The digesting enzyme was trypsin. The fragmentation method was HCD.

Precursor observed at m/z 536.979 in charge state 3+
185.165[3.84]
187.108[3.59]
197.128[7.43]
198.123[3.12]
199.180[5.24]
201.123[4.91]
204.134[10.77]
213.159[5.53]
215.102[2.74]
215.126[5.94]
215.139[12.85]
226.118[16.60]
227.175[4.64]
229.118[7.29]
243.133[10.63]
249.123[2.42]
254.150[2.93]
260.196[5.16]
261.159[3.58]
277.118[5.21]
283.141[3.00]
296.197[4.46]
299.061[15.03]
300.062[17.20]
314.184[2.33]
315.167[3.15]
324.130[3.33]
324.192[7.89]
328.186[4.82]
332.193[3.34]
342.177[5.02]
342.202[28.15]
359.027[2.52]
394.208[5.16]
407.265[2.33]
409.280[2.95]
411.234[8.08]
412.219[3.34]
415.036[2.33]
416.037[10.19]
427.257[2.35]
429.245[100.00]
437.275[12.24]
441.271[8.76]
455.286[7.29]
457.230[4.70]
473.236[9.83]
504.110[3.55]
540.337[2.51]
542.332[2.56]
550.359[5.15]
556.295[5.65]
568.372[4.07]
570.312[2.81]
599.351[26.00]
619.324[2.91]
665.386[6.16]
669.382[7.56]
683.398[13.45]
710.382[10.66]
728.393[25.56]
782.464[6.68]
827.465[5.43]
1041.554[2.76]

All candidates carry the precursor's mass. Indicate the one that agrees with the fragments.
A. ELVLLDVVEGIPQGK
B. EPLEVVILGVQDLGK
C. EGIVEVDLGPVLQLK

A = ELVLLDVVEGIPQGK.

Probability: 0.99
Ion assignments: [(185.165, "internal-LV-CO"), (187.108, "y2-NH3+"), (198.123, "internal-PQ-CO"), (199.180, "internal-LL-CO"), (201.123, "internal-LD-CO"), (204.134, "y2+"), (213.159, "internal-LV"), (215.102, "internal-DV"), (215.126, "y4++"), (215.139, "a2+"), (226.118, "internal-PQ"), (227.175, "internal-LL"), (229.118, "internal-LD"), (243.133, "b2+"), (283.141, "internal-PQG"), (314.184, "y3-H2O+"), (315.167, "y3-NH3+"), (324.192, "b3-H2O+"), (328.186, "internal-LDV"), (332.193, "y3+"), (342.202, "b3+"), (411.234, "y4-H2O+"), (412.219, "y4-NH3+"), (427.257, "internal-LDVV"), (429.245, "y4+"), (437.275, "b4-H2O+"), (441.271, "internal-VLLD"), (455.286, "b4+"), (542.332, "y5+"), (550.359, "b5-H2O+"), (568.372, "b5+"), (599.351, "y6+"), (665.386, "b6-H2O+"), (683.398, "b6+"), (710.382, "y7-H2O+"), (728.393, "y7+"), (782.464, "b7+"), (827.465, "y8+"), (1041.554, "y10+")]